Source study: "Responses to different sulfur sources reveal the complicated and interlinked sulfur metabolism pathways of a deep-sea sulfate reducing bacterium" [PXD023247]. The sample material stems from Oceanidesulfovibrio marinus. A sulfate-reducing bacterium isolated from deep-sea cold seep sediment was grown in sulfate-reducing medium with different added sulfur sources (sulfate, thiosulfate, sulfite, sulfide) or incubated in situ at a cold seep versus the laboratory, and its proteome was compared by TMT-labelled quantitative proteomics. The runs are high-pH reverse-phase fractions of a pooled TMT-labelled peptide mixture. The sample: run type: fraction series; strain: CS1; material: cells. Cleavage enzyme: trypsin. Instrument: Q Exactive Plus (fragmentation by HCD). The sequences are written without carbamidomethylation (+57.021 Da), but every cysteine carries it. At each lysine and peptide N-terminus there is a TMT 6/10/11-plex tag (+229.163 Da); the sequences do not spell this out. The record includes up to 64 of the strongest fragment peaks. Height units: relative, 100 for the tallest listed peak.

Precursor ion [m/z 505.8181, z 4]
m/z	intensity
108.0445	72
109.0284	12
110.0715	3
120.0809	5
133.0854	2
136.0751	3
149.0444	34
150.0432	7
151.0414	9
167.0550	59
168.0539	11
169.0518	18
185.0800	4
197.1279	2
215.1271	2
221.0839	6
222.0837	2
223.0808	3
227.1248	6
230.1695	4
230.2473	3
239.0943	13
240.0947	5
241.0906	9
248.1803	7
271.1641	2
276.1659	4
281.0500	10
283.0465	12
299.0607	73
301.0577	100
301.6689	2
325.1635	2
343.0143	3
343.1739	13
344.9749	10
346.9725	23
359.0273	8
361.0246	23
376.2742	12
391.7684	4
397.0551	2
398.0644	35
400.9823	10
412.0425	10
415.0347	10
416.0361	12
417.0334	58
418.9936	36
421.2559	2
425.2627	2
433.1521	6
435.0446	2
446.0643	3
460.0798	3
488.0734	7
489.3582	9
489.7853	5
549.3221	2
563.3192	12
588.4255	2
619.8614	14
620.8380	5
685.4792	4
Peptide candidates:
* KFDEFLPPVIK: 0.90
Matched intensity: 9%; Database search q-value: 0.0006; Species: Oceanidesulfovibrio marinus; Neutral mass: 2019.243 Da
Fragment annotation:
  120.0809 Imm-F
  230.1695 whole tag
  376.2742 y1
  391.7684 y5^2+
  425.2627 b3^2+
  489.3582 y2
  489.7853 b4^2+
  563.3192 b5^2+
  588.4255 y3
  619.8614 b6^2+
  685.4792 y4